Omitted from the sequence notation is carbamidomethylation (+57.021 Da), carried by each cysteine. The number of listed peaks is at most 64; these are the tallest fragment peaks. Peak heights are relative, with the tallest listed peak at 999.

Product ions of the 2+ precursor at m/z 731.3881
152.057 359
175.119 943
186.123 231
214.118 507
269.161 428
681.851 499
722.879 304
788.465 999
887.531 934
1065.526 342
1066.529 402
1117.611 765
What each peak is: y6 at 788.465, y7 at 887.531, y9 at 1117.611, y12++ at 681.851, b3 at 214.118, a3 at 186.123, parent-NH3++ at 722.879
ID: VGGMTEVEVKERK (0.90)
Precursor mass error: -2.8 ppm; Explained intensity: 63%; Bonds covered: 5 of 12; Protein: Chaperonin GroEL (groEL, Q5LV15); Location: 381-393; Taxon: Ruegeria pomeroyi

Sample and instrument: The study covers Alteromonas macleodii and Ruegeria pomeroyi DSS-3. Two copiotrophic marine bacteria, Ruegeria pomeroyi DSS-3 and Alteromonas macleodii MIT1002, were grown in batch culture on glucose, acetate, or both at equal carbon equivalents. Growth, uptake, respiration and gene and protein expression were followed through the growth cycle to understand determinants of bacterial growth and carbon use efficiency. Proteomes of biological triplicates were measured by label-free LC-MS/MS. Experimental condition: strain: DSS-3; material: cells; medium: acetate. Proteins were subjected to digestion with trypsin. The data come from Orbitrap Fusion.